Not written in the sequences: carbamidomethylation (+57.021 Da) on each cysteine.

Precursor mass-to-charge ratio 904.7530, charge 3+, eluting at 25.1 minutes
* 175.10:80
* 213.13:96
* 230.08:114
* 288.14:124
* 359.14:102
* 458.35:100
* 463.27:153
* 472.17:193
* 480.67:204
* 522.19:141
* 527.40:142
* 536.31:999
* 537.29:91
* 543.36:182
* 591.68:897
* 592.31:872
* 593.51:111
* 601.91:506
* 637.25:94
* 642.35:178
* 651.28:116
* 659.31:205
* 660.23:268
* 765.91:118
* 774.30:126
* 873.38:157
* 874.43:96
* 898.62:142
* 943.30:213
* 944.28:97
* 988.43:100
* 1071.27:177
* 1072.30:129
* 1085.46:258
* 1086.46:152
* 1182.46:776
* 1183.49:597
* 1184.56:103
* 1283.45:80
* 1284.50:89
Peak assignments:
y1 +R	175.10
y2 +L	288.14
y5 +LEE	659.31
y6 +D	774.30
y7 +V	873.38
y8 +D	988.43
y9 +P	1085.46
y9++	543.36
y10 +P	1182.46
y10++	591.68
b5	660.23
b8 +PSV	943.30
b8++	472.17
b9 +Q	1071.27
b9++	536.31
b10++ +M	601.91
b11++ +V	651.28
b13++ +QT	765.91
y11++ or b11-H2O++	642.35
y7 13C	874.43
b8 13C	944.28
b9 13C	1072.30
y9 13C	1086.46
y10 13C	1183.49
Best match: M[+15.9949]CQHSPSVQMVQTPPDVDLEELR (confidence 99%)
Mods: oxidation on M1
Monoisotopic mass: 2711.2353 Da
Matched intensity: 72%
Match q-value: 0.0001

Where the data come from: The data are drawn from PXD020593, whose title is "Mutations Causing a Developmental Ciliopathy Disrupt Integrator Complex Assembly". Species listed for the study: Drosophila melanogaster and Homo sapiens. The peptides come from proteins digested with trypsin. Recorded on Orbitrap Fusion. Expect fragment mass errors of up to 0.5 m/z.